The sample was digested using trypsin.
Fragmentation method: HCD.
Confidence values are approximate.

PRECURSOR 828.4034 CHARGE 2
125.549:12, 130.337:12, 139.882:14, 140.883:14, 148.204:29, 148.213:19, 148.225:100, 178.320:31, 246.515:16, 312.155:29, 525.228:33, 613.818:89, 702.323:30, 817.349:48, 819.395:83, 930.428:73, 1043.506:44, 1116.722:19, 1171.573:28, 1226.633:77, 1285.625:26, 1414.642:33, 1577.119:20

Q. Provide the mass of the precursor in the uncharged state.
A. Neutral mass: 1654.792 Da; formula: (m/z − 1.00728) × 2.

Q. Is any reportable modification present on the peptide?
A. Yes, this peptide carries deamidation on N9.

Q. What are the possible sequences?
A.
- QLENGAILN(deam)GGYSYR - confident, 98%

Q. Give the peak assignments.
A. 525.228 (b5-NH3); 702.323 (y6); 817.349 (y7); 819.395 (parent-H2O^2); 930.428 (y8); 1043.506 (y9); 1171.573 (y11); 1285.625 (y12); 1414.642 (y13)

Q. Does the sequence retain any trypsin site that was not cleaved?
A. None were missed.

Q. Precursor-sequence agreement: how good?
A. By calculation the m/z is 828.4048, which means an error of -1.7 ppm.

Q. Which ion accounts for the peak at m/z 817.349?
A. What appears at m/z 817.349 is y7, namely the last 7 residues (NGGYSYR), charge 1+.